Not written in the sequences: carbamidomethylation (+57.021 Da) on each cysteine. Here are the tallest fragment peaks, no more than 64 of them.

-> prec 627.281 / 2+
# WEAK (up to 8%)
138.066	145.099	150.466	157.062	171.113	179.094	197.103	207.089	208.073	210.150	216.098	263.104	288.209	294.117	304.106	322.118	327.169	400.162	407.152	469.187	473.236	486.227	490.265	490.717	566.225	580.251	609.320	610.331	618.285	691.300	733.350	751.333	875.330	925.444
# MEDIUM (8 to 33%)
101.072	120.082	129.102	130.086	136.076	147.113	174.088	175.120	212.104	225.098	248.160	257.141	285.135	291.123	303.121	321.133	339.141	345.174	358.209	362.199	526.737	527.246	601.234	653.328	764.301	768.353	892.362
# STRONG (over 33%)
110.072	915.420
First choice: NSHFDYQNTK
P(correct): 0.99
Calculated mass: 1252.5473 Da
Cleavages seen: 8 of 9
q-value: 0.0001
Measured neutral mass: 1252.547 Da
Order taken from the database: N1-S2
Peaks accounted for: 101.072: imm(Q) | 110.072: imm(H) | 120.082: imm(F) | 129.102: y1-H2O | 130.086: y1-NH3 | 136.076: imm(Y) | 147.113: y1 | 174.088: a2 | 197.103: internal SH-CO | 207.089: internal SH-H2O | 216.098: internal NT | 225.098: internal SH | 248.160: y2 | 257.141: internal HF-CO | 263.104: internal FD | 285.135: internal HF | 321.133: b3-H2O | 322.118: b3-NH3 | 327.169: y5++ | 339.141: b3 | 345.174: y3-NH3 | 362.199: y3 | 400.162: internal HFD | 469.187: b4-NH3 | 473.236: y4-NH3 | 490.265: y4 | 526.737: y8++ | 601.234: b5 | 618.285: p-H2O++ | 653.328: y5 | 751.333: y6-NH3 | 764.301: b6 | 768.353: y6 | 875.330: b7-NH3 | 892.362: b7 | 915.420: y7

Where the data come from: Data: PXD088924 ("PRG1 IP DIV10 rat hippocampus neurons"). Source species: Rattus norvegicus. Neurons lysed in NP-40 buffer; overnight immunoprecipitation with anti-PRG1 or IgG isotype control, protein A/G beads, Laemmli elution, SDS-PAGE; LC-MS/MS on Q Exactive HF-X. The peptides result from digestion with trypsin. The measurements were made on Q Exactive HF-X. The software merged each recognised isotope cluster into one peak at charge 1.